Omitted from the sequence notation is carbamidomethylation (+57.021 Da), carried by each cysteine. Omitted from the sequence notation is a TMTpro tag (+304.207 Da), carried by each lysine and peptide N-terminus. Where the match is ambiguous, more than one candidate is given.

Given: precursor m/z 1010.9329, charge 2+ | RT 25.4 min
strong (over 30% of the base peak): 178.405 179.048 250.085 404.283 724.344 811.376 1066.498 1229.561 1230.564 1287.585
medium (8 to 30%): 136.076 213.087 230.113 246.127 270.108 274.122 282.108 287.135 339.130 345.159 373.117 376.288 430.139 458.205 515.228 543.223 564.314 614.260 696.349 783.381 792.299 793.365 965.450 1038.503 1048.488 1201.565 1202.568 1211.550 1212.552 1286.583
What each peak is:
136.076,imm. Y
179.048,y1
213.087,internal PD
246.127,internal CL-CO
250.085,y2
270.108,internal GPD
274.122,internal CL
345.159,y3-H2O
373.117,internal PDC
376.288,a1
404.283,b1
430.139,internal GPDC
564.314,b2
696.349,a3
724.344,b3
783.381,a4
792.299,y7
793.365,b4-H2O
811.376,b4
965.450,b6
1038.503,a7
1048.488,b7-H2O
1066.498,b7
1201.565,a8
1202.568,a8 M+1
1211.550,b8-H2O
1229.561,b8
1286.583,b9
1287.585,b9 M+1
Peptide matches:
  VCCSPGTYGPDCLAC: very strong
Chemical formula: C76[13C]7H130N20[15N]2O28S4; Precursor error: +1.4 ppm; Bond coverage: 10 of 14; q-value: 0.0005; Organism: Homo sapiens; Measured neutral mass: 2019.851 Da; Peptide ends: one end was not made by the enzyme

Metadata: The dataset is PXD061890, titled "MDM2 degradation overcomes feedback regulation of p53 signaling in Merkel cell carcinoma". The sample was sourced from Homo sapiens. Digestion: trypsin. For these measurements the instrument was Orbitrap Fusion Lumos and fragmentation was done by HCD.